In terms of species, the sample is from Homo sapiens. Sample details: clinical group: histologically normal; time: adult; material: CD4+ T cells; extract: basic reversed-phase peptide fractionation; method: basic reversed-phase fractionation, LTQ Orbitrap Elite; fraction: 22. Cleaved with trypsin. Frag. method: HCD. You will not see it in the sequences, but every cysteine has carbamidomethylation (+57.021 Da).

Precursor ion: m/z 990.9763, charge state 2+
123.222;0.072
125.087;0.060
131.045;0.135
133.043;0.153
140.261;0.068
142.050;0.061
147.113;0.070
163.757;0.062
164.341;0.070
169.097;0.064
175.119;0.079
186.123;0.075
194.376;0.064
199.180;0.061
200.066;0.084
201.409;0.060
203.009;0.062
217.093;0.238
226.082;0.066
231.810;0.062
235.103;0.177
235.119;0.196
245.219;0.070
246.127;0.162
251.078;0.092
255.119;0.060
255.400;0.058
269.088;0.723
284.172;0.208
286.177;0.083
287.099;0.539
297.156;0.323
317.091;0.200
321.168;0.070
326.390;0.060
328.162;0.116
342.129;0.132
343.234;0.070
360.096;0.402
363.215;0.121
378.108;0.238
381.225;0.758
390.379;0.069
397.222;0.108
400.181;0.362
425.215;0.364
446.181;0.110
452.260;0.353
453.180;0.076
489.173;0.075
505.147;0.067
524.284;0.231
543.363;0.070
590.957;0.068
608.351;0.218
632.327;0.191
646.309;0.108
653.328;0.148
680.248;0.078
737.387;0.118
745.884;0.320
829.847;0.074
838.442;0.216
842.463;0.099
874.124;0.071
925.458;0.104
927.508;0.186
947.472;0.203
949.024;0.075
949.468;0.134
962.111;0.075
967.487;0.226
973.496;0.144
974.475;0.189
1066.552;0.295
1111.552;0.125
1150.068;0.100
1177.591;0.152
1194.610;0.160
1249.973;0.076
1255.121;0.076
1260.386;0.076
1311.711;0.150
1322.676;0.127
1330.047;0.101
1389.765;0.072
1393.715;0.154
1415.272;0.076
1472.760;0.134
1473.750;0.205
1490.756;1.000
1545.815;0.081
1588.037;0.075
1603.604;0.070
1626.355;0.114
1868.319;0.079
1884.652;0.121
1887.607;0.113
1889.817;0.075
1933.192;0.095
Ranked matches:
#1 (+43.01)-SSCLPAQQVETEGVAPHK (prob. 99%)
Calculated monoisotopic mass: 1979.9371 Da; Bonds covered: 14 of 17; Protein's organism: Homo sapiens; Observed mass: 1979.938 Da
Peaks accounted for: [(147.11, "y1"), (284.17, "y2"), (381.23, "y3"), (452.26, "y4"), (608.35, "y6"), (838.44, "y8"), (967.49, "y9"), (1066.55, "y10"), (1194.61, "y11"), (1322.68, "y12"), (1393.72, "y13"), (1490.76, "y14"), (745.88, "y14(2+)"), (131.05, "b1"), (378.11, "b3"), (363.22, "y3-18"), (949.47, "y9-18"), (1177.59, "y11-17"), (653.33, "y12-17(2+)"), (1472.76, "y14-18"), (200.07, "b2-18"), (360.10, "b3-18"), (297.16, "internal PAQ"), (328.16, "internal AQQ"), (425.22, "internal PAQQ"), (524.28, "internal PAQQV"), (133.04, "imm. C(cam)")]